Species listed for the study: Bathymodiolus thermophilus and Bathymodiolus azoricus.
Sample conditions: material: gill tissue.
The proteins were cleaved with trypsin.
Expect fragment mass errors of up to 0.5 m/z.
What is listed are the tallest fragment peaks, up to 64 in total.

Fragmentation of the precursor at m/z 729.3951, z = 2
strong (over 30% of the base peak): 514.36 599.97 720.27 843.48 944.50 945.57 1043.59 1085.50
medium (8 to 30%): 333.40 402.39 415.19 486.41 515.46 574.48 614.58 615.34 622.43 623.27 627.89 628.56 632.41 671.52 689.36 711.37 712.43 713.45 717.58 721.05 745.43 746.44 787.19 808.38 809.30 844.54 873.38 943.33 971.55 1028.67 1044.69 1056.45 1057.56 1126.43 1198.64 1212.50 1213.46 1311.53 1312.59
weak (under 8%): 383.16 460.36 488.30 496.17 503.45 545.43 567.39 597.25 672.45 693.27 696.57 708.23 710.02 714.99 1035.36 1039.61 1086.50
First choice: GDEIVTN[Deamidated]GGVIGVVK
Probability: 99%
PTMs: deamidation on N7
Chemical formula: C63H108N16O23
Mass error: -1.1 ppm
Cleavages seen: 9 of 14
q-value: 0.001
Measured neutral mass: 1456.776 Da
Fragment ions:
y4	402.39
y6	614.58
y7	671.52
y9	843.48
y10	944.50
y11	1043.59
b4	415.19
b5	514.36
b6	615.34
b8	787.19
b10	943.33
b11	1056.45
b13	1212.50
b14	1311.53
y8-NH3	711.37
b5-H2O	496.17
b6-H2O	597.25
b11-NH3	1039.61
prec-H2O^2	720.27
y7 iso1	672.45
y9 iso1	844.54
y10 iso1	945.57
y11 iso1	1044.69
b11 iso1	1057.56
b13 iso1	1213.46
b14 iso1	1312.59